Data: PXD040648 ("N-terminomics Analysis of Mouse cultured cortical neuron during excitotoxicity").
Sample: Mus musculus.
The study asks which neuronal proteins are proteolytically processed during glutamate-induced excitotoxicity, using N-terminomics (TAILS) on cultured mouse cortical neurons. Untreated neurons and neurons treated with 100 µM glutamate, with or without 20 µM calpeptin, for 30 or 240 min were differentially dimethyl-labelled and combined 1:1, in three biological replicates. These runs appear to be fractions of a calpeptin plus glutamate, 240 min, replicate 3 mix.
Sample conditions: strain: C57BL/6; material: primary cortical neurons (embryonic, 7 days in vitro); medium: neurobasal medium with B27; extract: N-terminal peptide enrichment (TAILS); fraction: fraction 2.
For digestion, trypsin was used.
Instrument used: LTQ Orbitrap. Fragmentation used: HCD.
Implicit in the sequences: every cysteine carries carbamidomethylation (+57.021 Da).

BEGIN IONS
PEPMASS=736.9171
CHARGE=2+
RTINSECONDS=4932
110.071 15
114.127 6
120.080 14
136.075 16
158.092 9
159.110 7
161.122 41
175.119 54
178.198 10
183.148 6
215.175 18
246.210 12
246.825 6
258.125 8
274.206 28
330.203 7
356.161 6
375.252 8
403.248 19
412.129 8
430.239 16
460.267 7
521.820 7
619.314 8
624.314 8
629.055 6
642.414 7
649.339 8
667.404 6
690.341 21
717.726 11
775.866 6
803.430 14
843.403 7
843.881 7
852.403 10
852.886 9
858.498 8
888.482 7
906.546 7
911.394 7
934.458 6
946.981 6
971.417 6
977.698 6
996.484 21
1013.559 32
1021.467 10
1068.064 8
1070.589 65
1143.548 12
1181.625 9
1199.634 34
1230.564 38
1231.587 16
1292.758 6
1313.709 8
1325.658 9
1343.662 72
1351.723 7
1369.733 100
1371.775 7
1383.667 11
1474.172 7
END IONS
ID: (me2+4)-AGIEGPLLASEVER 90%
Calculated monoisotopic mass: 1471.8184 Da
Error: +0.8 ppm
Share of listed intensity explained: 48%
Bonds covered: 10 of 13
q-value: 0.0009
From protein: Protein SON (Son, Q9QX47)
Observed mass: 1471.820 Da
Stretches of unproven order: P6-L7, S10-E11, V12-E13
What each peak is: 175.119 -> y1 | 619.314 -> y5 | 690.341 -> y6 | 803.430 -> y7 | 1013.559 -> y9 | 1199.634 -> y11 | 1369.733 -> y13 | 161.122 -> b2 | 274.206 -> b3 | 403.248 -> b4 | 460.267 -> b5 | 1070.589 -> b11 | 158.092 -> y1-NH3 | 1181.625 -> y11-H2O | 1351.723 -> y13-H2O | 246.210 -> a3 | 375.252 -> a4